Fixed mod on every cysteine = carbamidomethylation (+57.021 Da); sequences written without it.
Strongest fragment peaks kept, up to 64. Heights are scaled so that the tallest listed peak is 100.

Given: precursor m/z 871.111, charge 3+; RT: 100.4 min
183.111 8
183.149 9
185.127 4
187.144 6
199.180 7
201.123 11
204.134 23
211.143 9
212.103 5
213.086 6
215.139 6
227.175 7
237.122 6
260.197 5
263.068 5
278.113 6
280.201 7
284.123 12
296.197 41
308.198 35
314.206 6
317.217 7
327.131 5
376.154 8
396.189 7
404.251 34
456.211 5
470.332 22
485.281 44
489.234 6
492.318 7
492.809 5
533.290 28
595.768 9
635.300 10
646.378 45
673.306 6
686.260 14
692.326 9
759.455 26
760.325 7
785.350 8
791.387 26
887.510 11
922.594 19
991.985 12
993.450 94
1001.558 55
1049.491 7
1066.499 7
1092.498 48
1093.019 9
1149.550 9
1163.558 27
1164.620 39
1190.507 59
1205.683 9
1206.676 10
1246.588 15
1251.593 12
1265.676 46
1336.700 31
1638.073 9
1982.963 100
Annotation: 260.197 y2 +IK; 533.290 y5 +SGE; 1982.963 y17; 991.985 y17²⁺; 1049.491 y18²⁺ +D; 1093.019 y19²⁺ +S; 1149.550 y20²⁺ +L; 201.123 b2 +VT; 314.206 b3 +I; 183.111 b2-H2O; 296.197 b3-H2O
Best hit: VTILSDPN(+0.98)DYAEFLKELESGEIK
Est. probability: 70%
Runners-up: something else 30%
Precursor neutral mass: 2610.311 Da

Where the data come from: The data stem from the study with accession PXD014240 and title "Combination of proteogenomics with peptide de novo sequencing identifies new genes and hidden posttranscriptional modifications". Origin (species): Sordaria macrospora. Conditions of this sample: strain: R19027 (wild type); genotype: wild type; genome: PRJNA391581; material: mycelium; time: 7 days; medium: BMM liquid medium; method: trypsin digestion, pH 8. Digest: trypsin.